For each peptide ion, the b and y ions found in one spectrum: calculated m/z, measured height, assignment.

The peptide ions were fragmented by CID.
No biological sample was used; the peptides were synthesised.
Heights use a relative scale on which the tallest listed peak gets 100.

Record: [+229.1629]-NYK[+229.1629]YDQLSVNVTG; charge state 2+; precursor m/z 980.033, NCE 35
635.845	12	b6++
692.387	19	b7++
726.898	12	y11++
735.903	18	b8++
785.438	24	b9++
817.441	3	y8
842.459	77	b10++
864.534	4	b3
891.993	100	b11++
932.468	1	y9
942.517	36	b12++
1027.598	2	b4
1142.625	26	b5
1270.683	4	b6
1383.767	6	b7
1452.790	1	y11
1470.799	2	b8
1569.868	3	b9

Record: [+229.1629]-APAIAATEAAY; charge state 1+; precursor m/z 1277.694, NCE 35
398.260	5	b2
469.297	30	b3
554.246	20	y5
582.381	65	b4
625.283	6	y6
653.418	69	b5
696.320	5	y7
724.456	56	b6
809.404	1	y8
825.503	40	b7
880.441	1	y9
954.546	79	b8
977.494	8	y10
1025.583	100	b9
1096.620	72	b10

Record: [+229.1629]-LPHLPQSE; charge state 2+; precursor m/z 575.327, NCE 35
235.092	2	y2
343.254	16	b1
345.729	5	b4++
363.151	2	y3
394.255	2	b5++
440.307	1	b2
458.284	26	b6++
460.204	73	y4
501.800	11	b7++
577.366	1	b3
690.450	100	b4
807.400	4	y7

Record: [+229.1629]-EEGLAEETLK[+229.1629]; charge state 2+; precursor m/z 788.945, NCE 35
359.213	42	b1
376.276	67	y1
460.269	20	y6++
488.255	64	b2
489.360	39	y2
516.811	2	y7++
545.277	47	b3
590.407	73	y3
609.843	1	y9++
658.361	82	b4
719.450	69	y4
729.398	63	b5
848.493	56	y5
858.441	72	b6
919.530	92	y6
987.483	62	b7
1032.614	18	y7
1088.531	36	b8
1089.635	100	y8
1201.615	30	b9
1218.678	41	y9

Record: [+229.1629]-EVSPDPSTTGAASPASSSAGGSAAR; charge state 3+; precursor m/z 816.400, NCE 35
246.156	3	y2
317.193	9	y3
359.213	9	b1
382.188	3	y9++
404.225	6	y4
425.704	3	y10++
458.281	15	b2
461.247	12	y5
509.749	29	y12++
518.268	24	y6
545.313	18	b3
553.265	18	y13++
588.784	3	y14++
589.305	15	y7
624.302	9	y15++
642.366	12	b4
652.813	9	y16++
676.337	18	y8
703.337	15	y17++
757.393	47	b5
763.369	32	y9
797.377	12	y19++
845.903	18	y20++
850.401	18	y10
854.446	6	b6
903.417	6	y21++
921.438	21	y11
941.478	21	b7
951.943	3	y22++
995.459	12	y23++
1018.491	100	y12
1042.525	9	b8
1044.993	6	y24++
1105.523	35	y13
1143.573	9	b9
1176.560	15	y14
1200.595	12	b10
1271.632	12	b11
1304.619	3	y16
1342.669	21	b12
1429.701	21	b13

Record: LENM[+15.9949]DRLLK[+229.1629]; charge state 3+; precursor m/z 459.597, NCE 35
243.134	15	b2
357.177	2	b3
376.276	17	y1
379.776	7	y4++
388.174	3	b6++
437.290	17	y5++
444.716	10	b7++
489.360	8	y2
501.258	5	b8++
504.212	2	b4
510.807	7	y6++
567.829	100	y7++
602.444	3	y3
619.239	1	b5
632.350	24	y8++
775.340	1	b6
888.424	1	b7

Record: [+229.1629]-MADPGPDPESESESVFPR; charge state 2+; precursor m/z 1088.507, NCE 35
361.211	5	b1
419.240	1	y3
432.248	7	b2
518.309	2	y4
547.275	100	b3
605.341	7	y5
632.296	2	y11++
644.328	2	b4
701.349	3	b5
734.383	5	y6
738.336	1	y13++
766.847	1	y14++
798.402	1	b6
815.373	4	y15++
821.415	11	y7
872.887	4	y16++
908.405	3	y17++
913.429	61	b7
950.458	5	y8
1010.481	7	b8
1037.490	14	y9
1139.524	4	b9
1166.532	1	y10
1226.556	4	b10
1263.585	100	y11
1355.599	3	b11
1378.612	1	y12
1442.631	3	b12
1475.665	4	y13
1532.686	3	y14
1571.673	2	b13
1629.739	94	y15
1744.766	1	y16
1757.774	2	b15
1815.803	2	y17
1904.842	2	b16

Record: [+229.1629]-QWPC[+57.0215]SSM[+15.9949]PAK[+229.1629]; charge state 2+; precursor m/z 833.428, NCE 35
358.229	3	b1
376.276	1	y1
544.366	7	y3
801.392	100	b4
1122.548	5	y8
1308.628	1	y9

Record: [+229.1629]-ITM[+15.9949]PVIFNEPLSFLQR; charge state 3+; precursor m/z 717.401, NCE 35
303.178	10	y2
343.254	10	b1
416.262	20	y3
430.753	39	y7++
444.302	6	b2
495.274	6	y8++
552.296	16	y9++
563.330	31	y4
591.337	37	b3
625.830	20	y10++
650.362	55	y5
682.372	33	y11++
688.390	39	b4
731.906	2	y12++
763.446	12	y6
780.433	6	y13++
787.459	41	b5
853.950	4	y14++
860.499	100	y7
900.543	59	b6
904.474	10	y15++
989.541	24	y8
1047.611	20	b7
1103.584	14	y9
1161.654	4	b8
1250.653	16	y10
1290.697	20	b9
1363.737	8	y11

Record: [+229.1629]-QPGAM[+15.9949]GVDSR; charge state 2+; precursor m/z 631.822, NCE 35
262.151	93	y2
358.229	50	b1
905.415	57	y9
1001.492	100	b8